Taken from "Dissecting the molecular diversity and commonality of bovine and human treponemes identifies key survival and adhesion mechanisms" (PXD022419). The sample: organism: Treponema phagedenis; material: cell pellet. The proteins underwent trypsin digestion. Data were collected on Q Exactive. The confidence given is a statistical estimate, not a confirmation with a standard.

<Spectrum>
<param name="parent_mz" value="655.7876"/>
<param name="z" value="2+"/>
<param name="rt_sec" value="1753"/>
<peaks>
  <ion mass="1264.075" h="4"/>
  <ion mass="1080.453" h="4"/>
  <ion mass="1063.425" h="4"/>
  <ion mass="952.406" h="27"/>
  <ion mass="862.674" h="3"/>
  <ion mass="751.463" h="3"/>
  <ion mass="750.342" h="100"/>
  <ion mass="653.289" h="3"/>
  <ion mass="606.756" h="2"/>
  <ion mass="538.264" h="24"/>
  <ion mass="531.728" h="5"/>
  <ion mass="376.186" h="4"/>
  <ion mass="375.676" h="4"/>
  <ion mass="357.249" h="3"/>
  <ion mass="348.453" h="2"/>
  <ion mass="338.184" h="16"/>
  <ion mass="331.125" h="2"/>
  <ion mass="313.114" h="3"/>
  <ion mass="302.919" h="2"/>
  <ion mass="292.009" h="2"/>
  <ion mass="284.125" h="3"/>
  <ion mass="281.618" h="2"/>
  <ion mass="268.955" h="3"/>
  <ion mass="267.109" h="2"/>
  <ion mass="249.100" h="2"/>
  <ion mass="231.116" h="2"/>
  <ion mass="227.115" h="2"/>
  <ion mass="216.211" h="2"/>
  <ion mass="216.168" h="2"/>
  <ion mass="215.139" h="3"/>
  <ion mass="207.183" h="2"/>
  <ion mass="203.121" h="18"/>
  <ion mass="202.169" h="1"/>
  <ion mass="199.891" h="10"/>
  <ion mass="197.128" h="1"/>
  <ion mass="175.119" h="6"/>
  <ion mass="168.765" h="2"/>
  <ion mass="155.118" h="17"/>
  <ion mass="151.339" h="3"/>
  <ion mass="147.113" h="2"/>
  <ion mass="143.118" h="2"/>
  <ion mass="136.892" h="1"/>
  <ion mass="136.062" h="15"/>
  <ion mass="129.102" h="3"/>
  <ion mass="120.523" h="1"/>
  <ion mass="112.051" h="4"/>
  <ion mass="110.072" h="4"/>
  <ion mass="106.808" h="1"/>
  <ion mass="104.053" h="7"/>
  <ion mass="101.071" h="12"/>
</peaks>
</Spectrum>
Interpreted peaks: 175.119 (y1); 338.184 (y2); 538.264 (y4); 653.289 (y5); 750.342 (y6); 375.676 (y6++); 952.406 (y8); 1080.453 (y9); 231.116 (b2); 1063.425 (y9-NH3); 531.728 (y9-H2O++); 203.121 (a2); 284.125 (internal PDA); 313.114 (internal QSD-H2O); 331.125 (internal QSD); 101.071 (imm. Q); 104.053 (imm. M)
Call: VMQSDPDAEYR
Reliability: 99%
Mods: none
Formula: C54H83N15O21S
Share of listed intensity explained: 68%
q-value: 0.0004
Protein match: Flagellar filament outer layer protein FlaA (FUT82_03550, A0A0B7GV46)
Protein positions: 72-82
Stretches of unproven order: V1-M2, S4-D5, A8-E9